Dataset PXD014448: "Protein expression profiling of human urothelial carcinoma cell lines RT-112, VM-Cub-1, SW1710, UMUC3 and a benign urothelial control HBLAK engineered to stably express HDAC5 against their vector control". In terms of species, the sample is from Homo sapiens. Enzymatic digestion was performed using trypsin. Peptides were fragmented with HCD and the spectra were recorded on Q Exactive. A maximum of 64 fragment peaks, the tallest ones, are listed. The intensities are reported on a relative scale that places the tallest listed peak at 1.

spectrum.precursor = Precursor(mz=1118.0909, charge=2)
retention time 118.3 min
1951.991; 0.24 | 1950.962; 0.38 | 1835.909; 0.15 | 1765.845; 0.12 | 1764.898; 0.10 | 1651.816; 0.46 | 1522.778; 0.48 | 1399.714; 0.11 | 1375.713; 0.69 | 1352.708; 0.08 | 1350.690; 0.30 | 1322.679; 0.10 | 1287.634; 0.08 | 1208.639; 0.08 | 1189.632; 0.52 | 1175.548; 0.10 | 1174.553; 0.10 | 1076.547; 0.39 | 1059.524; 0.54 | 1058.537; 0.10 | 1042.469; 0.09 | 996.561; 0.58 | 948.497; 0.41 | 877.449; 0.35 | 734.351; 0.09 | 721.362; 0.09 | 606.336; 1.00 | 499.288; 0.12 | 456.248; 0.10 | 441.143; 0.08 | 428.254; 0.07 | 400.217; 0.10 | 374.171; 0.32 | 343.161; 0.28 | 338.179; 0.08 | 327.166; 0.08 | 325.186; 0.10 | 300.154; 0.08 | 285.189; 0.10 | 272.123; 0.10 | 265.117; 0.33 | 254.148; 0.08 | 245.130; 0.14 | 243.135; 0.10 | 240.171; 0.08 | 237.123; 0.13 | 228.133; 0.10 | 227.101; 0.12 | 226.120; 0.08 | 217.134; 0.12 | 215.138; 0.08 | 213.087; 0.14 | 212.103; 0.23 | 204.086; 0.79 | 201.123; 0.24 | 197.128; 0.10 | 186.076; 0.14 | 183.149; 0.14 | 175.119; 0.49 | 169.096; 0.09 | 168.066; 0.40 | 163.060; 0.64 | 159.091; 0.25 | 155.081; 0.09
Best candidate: (+57.02)-VKDALEFWLQAGVDGFQVR (55%); alternatively VK(+57.02)DALEFWLQAGVDGFQVR (15%); alternatively something else (30%)
The site of the modification is ambiguous.
Neutral mass: 2234.167 Da
Assignments (first sequence):
1951.991; 0.24 [unknown] | 1950.962; 0.38 [y17] | 1835.909; 0.15 [unknown] | 1765.845; 0.12 [unknown] | 1764.898; 0.10 [y15] | 1651.816; 0.46 [y14] | 1522.778; 0.48 [y13] | 1399.714; 0.11 [unknown] | 1375.713; 0.69 [y12] | 1352.708; 0.08 [unknown] | 1350.690; 0.30 [unknown] | 1322.679; 0.10 [unknown] | 1287.634; 0.08 [unknown] | 1208.639; 0.08 [unknown] | 1189.632; 0.52 [y11] | 1175.548; 0.10 [unknown] | 1174.553; 0.10 [unknown] | 1076.547; 0.39 [y10] | 1059.524; 0.54 [y10-NH3] | 1058.537; 0.10 [y10-H2O] | 1042.469; 0.09 [unknown] | 996.561; 0.58 [unknown] | 948.497; 0.41 [y9] | 877.449; 0.35 [y8] | 734.351; 0.09 [unknown] | 721.362; 0.09 [y6] | 606.336; 1.00 [y5] | 499.288; 0.12 [unknown] | 456.248; 0.10 [unknown] | 441.143; 0.08 [unknown] | 428.254; 0.07 [unknown] | 400.217; 0.10 [b3] | 374.171; 0.32 [unknown] | 343.161; 0.28 [internal AGVD] | 338.179; 0.08 [unknown] | 327.166; 0.08 [unknown] | 325.186; 0.10 [unknown] | 300.154; 0.08 [internal DAL] | 285.189; 0.10 [b2] | 272.123; 0.10 [internal GVD] | 265.117; 0.33 [unknown] | 254.148; 0.08 [unknown] | 245.130; 0.14 [unknown] | 243.135; 0.10 [internal LE] | 240.171; 0.08 [unknown] | 237.123; 0.13 [unknown] | 228.133; 0.10 [internal QV] | 227.101; 0.12 [unknown] | 226.120; 0.08 [unknown] | 217.134; 0.12 [unknown] | 215.138; 0.08 [internal LE-CO] | 213.087; 0.14 [unknown] | 212.103; 0.23 [unknown] | 204.086; 0.79 [unknown] | 201.123; 0.24 [unknown] | 197.128; 0.10 [unknown] | 186.076; 0.14 [unknown] | 183.149; 0.14 [unknown] | 175.119; 0.49 [y1] | 169.096; 0.09 [unknown] | 168.066; 0.40 [unknown] | 163.060; 0.64 [unknown] | 159.091; 0.25 [W immonium] | 155.081; 0.09 [unknown]